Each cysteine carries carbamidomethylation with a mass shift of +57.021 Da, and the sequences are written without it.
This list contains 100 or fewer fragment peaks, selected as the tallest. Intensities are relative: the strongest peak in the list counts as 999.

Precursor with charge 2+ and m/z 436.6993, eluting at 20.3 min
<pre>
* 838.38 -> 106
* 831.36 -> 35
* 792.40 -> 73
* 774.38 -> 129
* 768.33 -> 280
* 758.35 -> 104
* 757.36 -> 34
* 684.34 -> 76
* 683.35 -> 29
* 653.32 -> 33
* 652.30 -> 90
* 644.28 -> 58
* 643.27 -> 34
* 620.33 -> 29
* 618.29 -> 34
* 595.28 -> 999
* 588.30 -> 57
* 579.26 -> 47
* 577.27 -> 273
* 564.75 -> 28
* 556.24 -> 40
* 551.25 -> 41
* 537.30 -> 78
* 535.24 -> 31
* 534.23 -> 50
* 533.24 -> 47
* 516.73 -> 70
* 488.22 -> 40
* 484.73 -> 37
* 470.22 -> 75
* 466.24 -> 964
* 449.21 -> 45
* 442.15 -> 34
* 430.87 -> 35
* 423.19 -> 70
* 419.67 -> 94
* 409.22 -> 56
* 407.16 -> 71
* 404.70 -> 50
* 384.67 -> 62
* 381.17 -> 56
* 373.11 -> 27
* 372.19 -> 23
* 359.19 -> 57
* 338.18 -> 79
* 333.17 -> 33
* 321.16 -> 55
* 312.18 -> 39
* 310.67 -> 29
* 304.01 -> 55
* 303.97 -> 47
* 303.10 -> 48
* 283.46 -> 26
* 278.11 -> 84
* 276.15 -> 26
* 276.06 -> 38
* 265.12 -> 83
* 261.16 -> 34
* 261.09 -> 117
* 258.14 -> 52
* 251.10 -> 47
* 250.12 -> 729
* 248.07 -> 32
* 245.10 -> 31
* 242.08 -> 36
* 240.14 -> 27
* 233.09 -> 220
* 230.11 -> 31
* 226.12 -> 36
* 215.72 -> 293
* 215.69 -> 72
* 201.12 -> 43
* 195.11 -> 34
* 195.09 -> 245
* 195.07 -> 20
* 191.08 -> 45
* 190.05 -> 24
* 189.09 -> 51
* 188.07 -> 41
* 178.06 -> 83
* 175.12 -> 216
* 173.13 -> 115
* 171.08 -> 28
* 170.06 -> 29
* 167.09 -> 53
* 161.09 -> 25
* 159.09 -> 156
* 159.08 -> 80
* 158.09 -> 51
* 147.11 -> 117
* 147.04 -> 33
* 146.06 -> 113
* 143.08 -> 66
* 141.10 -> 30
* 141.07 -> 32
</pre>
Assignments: y1 175.12; y2 338.18; y3 409.22; y4 466.24; y5 595.28; y6 758.35; b2 278.11; y1-NH3 158.09; y2-NH3 321.16; y4-NH3 449.21; y5-H2O 577.27; b2-NH3 261.09; a2 250.12
Top candidate: NYEGAYR (confidence 99%)
Elemental formula: C38H53N11O13; Mass error: +1.9 ppm; Intensity explained: 43%; Cleavages seen: 6 of 6; Organism: Bos taurus; Neutral mass: 871.384 Da; Order taken from the database: none

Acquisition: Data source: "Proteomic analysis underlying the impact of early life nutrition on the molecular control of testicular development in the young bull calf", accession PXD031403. The sample derives from Bos taurus. Sample conditions: material: testes parenchyma. The protein sample was treated with trypsin for digestion. MS/MS on Q Exactive, fragmentation by HCD.